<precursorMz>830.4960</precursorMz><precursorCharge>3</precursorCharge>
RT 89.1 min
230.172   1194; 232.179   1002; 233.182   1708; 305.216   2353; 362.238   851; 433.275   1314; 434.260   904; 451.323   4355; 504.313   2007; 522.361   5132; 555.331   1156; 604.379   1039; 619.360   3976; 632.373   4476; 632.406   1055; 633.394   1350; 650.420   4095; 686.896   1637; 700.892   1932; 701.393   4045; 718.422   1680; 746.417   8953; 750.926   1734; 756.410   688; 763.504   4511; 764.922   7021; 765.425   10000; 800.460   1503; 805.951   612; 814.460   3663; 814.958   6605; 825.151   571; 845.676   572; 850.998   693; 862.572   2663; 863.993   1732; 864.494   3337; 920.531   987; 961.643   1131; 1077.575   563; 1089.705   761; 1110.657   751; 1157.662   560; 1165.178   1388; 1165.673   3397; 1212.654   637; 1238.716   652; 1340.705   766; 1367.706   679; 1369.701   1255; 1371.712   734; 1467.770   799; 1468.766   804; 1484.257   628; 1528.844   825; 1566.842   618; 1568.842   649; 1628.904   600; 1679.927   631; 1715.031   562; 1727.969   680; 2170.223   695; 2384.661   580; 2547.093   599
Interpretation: [+304.2071]-ENK[+304.2071]EQYQVVIQAK[+304.2071]
Confidence in the match: firm
Modifications: a TMTpro tag on the N-terminus, a TMTpro tag on K3 and a TMTpro tag on K13
Mass error: +7.7 ppm
Matched intensity: 56%
Bonds covered: 10 of 12
Order taken from the database: N2-E4
Labelled peaks: 765.425 (b7^2+i), 764.922 (b7^2), 814.958 (b8^2+i), 522.361 (y2), 763.504 (y4), 451.323 (y1), 650.420 (y3), 619.360 (b5^2), 814.460 (b8^2), 864.494 (b9^2+i), 862.572 (y5), 305.216 (whole tag), 700.892 (b6^2), 863.993 (b9^2), 633.394 (y3-NH3), 555.331 (b4^2), 961.643 (y6), 632.406 (y3-H2O), 920.531 (b10^2), 434.260 (b1), 1528.844 (b7), 1089.705 (y7), 756.410 (b7-NH3^2)

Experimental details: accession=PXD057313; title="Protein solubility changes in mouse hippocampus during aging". The sample was taken from Mus musculus. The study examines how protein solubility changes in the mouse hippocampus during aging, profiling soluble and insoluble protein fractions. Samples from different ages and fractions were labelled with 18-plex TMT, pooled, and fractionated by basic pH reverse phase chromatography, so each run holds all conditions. Sample details: run type: fraction series; material: hippocampus; fraction: 1. The peptides result from digestion with trypsin. Fragmentation: HCD; instrument: Orbitrap Exploris 480.